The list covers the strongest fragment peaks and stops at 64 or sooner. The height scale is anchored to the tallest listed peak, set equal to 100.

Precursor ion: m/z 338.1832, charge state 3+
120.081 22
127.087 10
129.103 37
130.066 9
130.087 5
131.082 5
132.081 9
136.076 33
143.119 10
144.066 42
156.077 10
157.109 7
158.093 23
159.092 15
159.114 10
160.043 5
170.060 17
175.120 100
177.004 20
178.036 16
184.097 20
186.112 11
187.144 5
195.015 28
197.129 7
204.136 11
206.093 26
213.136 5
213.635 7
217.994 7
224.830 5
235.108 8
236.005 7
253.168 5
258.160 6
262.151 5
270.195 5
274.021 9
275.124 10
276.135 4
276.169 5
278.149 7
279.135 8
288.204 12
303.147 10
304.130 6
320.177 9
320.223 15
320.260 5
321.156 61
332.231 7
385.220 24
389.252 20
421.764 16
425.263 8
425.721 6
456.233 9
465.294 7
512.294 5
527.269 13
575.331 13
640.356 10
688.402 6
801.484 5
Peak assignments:
175.120: y(1)
288.204: y(2)
425.263: y(3)
213.136: y(3)++
512.294: y(4)
157.109: y(1)-H2O
158.093: y(1)-NH3
270.195: y(2)-H2O
143.119: a(2)
159.092: W immonium
Likeliest peptide: VAWSGSHIR
Match probability: 0.95
PTMs: none
Elemental formula: C45H69N15O12
Calculated monoisotopic mass: 1011.5250 Da
Precursor error: +2.7 ppm
Backbone bonds with an ion: 4 of 8
From protein: Ryanodine receptor 2 (RYR2, Q92736)
Location: 282-290
Species: Homo sapiens

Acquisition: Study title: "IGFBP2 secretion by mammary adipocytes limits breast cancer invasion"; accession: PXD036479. Taxonomy: Homo sapiens. Experimental condition: material: conditioned medium; extract: GFP-trap immunoprecipitation after DTBP cross-linking. The peptides result from digestion with trypsin. The instrument was Q Exactive HF, and the fragmentation method was HCD.